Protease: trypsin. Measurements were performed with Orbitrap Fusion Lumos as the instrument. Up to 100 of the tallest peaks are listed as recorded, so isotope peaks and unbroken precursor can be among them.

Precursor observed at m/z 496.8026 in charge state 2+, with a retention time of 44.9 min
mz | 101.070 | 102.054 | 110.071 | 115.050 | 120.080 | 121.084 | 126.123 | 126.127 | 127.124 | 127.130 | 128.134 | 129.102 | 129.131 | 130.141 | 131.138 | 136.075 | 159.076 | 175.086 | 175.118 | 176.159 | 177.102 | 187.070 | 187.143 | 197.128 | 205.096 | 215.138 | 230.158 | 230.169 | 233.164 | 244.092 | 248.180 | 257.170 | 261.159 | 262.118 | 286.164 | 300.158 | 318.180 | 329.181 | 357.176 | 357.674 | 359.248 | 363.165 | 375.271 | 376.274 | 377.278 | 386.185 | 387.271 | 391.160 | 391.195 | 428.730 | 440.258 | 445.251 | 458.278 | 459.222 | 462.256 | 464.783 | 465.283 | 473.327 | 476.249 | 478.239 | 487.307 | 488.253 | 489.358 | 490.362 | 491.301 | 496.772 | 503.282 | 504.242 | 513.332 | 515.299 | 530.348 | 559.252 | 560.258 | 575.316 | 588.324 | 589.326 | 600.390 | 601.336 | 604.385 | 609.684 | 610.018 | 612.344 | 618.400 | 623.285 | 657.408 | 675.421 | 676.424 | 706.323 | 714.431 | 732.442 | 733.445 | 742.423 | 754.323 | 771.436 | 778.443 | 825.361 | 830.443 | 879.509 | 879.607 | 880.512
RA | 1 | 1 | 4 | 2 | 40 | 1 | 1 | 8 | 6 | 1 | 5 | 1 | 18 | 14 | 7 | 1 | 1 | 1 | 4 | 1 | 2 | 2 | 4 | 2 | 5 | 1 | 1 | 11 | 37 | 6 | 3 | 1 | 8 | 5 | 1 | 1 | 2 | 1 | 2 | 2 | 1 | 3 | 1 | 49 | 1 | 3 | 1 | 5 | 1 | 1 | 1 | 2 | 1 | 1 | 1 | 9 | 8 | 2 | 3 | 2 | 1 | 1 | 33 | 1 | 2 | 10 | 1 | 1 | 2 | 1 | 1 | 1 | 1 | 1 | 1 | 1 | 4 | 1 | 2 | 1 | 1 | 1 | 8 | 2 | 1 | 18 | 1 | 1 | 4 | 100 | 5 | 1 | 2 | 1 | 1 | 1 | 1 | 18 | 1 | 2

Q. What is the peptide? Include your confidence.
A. IFGGEIK(+229.16) [99%]

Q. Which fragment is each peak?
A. 102.054 -> immonium E; 115.050 -> GG internal; 120.080 -> immonium F; 121.084 -> immonium F 13C; 126.123 -> reporter ion; 126.127 -> reporter ion; 127.124 -> reporter ion; 127.130 -> reporter ion; 128.134 -> reporter ion; 129.131 -> reporter ion; 130.141 -> reporter ion; 131.138 -> reporter ion; 159.076 -> GE-CO internal; 177.102 -> FG-CO internal; 187.070 -> GE internal; 205.096 -> FG internal; 230.169 -> cleaved tag; 233.164 -> a(2); 244.092 -> GGE internal; 261.159 -> b(2); 262.118 -> FGG internal; 318.180 -> b(3); 357.176 -> GGEI internal; 359.248 -> y(1)-NH3; 376.274 -> y(1); 377.278 -> y(1) 13C; 391.160 -> FGGE internal; 440.258 -> y(6)^2; 476.249 -> a(5); 489.358 -> y(2); 490.362 -> y(2) 13C; 504.242 -> b(5); 600.390 -> y(3)-H2O; 618.400 -> y(3); 657.408 -> y(4)-H2O; 675.421 -> y(4); 676.424 -> y(4) 13C; 714.431 -> y(5)-H2O; 732.442 -> y(5); 733.445 -> y(5) 13C; 879.509 -> y(6); 880.512 -> y(6) 13C

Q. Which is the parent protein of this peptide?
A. Protein disulfide-isomerase (P4HB, A0ABI7YP54), residues 250 to 256.